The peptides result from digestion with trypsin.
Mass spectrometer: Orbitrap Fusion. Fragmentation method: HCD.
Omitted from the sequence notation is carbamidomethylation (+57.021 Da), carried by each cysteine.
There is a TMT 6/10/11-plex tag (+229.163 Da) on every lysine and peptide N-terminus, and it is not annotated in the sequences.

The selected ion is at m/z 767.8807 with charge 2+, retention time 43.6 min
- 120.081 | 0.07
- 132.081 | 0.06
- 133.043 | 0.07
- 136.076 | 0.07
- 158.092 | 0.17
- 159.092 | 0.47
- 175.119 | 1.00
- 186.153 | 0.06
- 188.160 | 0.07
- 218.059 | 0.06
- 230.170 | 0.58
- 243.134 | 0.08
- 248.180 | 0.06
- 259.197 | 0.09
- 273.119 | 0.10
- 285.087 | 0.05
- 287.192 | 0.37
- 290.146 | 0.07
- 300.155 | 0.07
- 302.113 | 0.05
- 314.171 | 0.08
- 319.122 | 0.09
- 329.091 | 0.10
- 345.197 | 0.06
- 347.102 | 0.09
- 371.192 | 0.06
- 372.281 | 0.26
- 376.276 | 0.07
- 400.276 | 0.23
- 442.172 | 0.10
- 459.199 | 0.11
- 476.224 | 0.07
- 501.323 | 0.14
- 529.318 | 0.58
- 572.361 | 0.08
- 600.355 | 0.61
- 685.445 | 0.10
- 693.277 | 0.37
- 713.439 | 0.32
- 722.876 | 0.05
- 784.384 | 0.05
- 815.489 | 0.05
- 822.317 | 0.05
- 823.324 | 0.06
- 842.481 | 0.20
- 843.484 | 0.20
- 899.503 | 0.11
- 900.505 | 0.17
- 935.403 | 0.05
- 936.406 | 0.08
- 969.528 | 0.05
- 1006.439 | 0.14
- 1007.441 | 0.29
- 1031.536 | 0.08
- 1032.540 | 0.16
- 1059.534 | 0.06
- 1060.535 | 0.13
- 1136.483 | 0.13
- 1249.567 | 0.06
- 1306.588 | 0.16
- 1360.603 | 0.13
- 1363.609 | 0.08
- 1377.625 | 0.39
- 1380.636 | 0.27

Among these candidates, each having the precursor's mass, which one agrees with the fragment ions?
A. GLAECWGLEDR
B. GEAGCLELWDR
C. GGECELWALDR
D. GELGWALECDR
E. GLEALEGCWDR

E fits best.

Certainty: 99%
Peak annotations: Imm-C(cam) = 133.043, y1-NH3 = 158.092, Imm-W = 159.092, y1 = 175.119, internal-GC = 218.059, tag ion = 230.170, internal-LE = 243.134, a1 = 259.197, y2-NH3 = 273.119, b1 = 287.192, y2 = 290.146, internal-LEG = 300.155, internal-WD = 302.113, internal-LEA = 314.171, internal-EGC-H2O = 329.091, internal-EGC = 347.102, internal-ALEG = 371.192, a2 = 372.281, b2 = 400.276, y3-NH3 = 459.199, y3 = 476.224, a3 = 501.323, b3 = 529.318, a4 = 572.361, b4 = 600.355, a5 = 685.445, y5 = 693.277, b5 = 713.439, y6 = 822.317, b6 = 842.481, b6 M+1 = 843.484, b7 = 899.503, y7 = 935.403, y8 = 1006.439, a8 = 1031.536, b8 = 1059.534